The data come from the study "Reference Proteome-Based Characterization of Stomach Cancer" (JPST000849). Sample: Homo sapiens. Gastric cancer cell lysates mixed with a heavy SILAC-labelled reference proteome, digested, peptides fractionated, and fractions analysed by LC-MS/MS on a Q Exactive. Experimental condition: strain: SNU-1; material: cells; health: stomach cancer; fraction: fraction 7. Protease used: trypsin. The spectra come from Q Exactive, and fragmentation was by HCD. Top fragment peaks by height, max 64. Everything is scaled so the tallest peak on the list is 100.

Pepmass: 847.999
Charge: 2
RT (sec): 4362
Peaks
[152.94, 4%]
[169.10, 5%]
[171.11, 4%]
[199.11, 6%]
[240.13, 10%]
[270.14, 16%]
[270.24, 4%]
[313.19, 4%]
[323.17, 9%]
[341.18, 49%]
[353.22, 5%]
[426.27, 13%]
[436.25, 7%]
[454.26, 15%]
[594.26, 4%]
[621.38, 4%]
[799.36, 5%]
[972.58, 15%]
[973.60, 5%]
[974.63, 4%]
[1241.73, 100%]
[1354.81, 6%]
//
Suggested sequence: TPAAIPATPVAVSQPIR[+6.0201]
Estimated confidence: 90%
Could also be: none
PTMs: a heavy SILAC label on R17 | Theoretical neutral mass: 1693.9822 Da | Matched intensity: 91%
Annotated peaks:
169.10	int(PA)
171.11	a2
199.11	b2
240.13	int(PAA)
270.14	b3
313.19	a4
323.17	b4-H2O
341.18	b4
353.22	int(PAAI)
426.27	a5
436.25	b5-H2O
454.26	b5
621.38	y12²⁺
972.58	y9
1241.73	y12
1354.81	y13